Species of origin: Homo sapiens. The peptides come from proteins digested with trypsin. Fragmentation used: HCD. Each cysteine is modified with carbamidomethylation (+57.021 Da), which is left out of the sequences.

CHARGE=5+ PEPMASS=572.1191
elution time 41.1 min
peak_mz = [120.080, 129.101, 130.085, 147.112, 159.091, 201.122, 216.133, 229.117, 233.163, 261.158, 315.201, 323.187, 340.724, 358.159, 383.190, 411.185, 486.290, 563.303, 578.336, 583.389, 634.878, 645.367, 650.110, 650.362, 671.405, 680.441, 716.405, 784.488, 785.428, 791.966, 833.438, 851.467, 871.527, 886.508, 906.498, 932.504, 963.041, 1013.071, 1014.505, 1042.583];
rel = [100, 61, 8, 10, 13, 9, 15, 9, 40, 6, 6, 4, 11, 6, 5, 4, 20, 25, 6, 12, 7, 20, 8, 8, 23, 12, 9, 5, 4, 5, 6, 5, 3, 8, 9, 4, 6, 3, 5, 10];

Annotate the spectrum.
120.080 is Imm-F, 129.101 is y1-H2O, 130.085 is y1-NH3, 147.112 is y1, 159.091 is Imm-W, 201.122 is IS internal, 216.133 is SK internal, 229.117 is VE internal, 233.163 is a2, 261.158 is b2, 315.201 is SKV internal, 358.159 is VEE internal, 486.290 is y4, 578.336 is y11²⁺, 634.878 is y12²⁺, 671.405 is y6, 784.488 is y7, 791.966 is y14²⁺, 833.438 is b7, 851.467 is b14²⁺, 871.527 is y8, 906.498 is y16²⁺, 932.504 is b8, 963.041 is y17²⁺, 1042.583 is y10

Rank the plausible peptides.
FISKVEEVLNDWKLIGNSLGKPLEK (very strong, 99%)

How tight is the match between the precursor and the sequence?
Computed m/z 572.1232, giving -7.2 ppm error.

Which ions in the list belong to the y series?
y1, y4, y6, y7, y8, y10, y11, y12, y14, y16 and y17.

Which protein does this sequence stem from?
Rab3 GTPase-activating protein catalytic subunit (RAB3GAP1, Q15042), residues 26 to 50.

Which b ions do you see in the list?
b2, b7, b8 and b14.